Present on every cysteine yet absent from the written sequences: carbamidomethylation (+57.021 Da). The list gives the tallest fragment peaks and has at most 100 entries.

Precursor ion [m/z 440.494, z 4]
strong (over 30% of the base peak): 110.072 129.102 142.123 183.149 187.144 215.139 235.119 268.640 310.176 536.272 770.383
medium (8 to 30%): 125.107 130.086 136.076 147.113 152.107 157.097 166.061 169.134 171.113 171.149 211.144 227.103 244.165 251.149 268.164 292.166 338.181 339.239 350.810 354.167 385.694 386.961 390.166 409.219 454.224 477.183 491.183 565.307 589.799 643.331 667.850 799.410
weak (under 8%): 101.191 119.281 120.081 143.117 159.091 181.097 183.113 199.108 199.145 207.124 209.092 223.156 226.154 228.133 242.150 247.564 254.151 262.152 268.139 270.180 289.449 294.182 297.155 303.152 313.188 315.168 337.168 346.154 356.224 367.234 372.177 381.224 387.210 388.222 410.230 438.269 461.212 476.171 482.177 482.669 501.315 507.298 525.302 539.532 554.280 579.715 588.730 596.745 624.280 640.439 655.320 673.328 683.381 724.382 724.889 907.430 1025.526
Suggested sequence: LTPLGVASLHPHPEYK
Confidence: very strong
Also possible: none in contention
Mods: none
Molecular formula: C82H127N21O22
Theoretical neutral mass: 1757.9465 Da
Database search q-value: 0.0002
Residues whose order the peaks leave open: L1-T2, G5-V6, S8-L9, P13-E14
Ions assigned:
mz,ion
110.072,immonium H
129.102,y1-H2O
130.086,y1-NH3
136.076,immonium Y
147.113,y1
187.144,a2
215.139,b2
228.133,int. GVA
268.164,int. PLG
268.640,y4²⁺
270.180,int. LGV
292.166,y2-H2O
294.182,b3-H2O
303.152,y7³⁺
310.176,y2
315.168,int. GVAS
337.168,y5²⁺
338.181,int. SLH
367.234,int. PLGV
372.177,int. HPH
385.694,y6²⁺
386.961,y14⁴⁺
387.210,y14⁴⁺ iso1
390.166,int. PEY
409.219,int. ASLH
438.269,int. PLGVA
454.224,y7²⁺
461.212,int. PHPE
525.302,int. PLGVAS
536.272,y4
554.280,y9²⁺
589.799,y10²⁺
624.280,int. PHPEY
655.320,y5-H2O
667.850,y12²⁺
673.328,y5
724.382,y13²⁺
724.889,y13²⁺ iso1
770.383,y6
907.430,y7

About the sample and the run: Organism of origin: Salmo salar. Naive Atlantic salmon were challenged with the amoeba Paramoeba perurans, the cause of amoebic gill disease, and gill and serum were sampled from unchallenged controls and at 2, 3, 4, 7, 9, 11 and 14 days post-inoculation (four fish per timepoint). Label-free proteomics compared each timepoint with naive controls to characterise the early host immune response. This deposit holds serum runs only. The enzyme used for digestion was trypsin. Mass spectrometer: Q Exactive. Fragmentation method: HCD.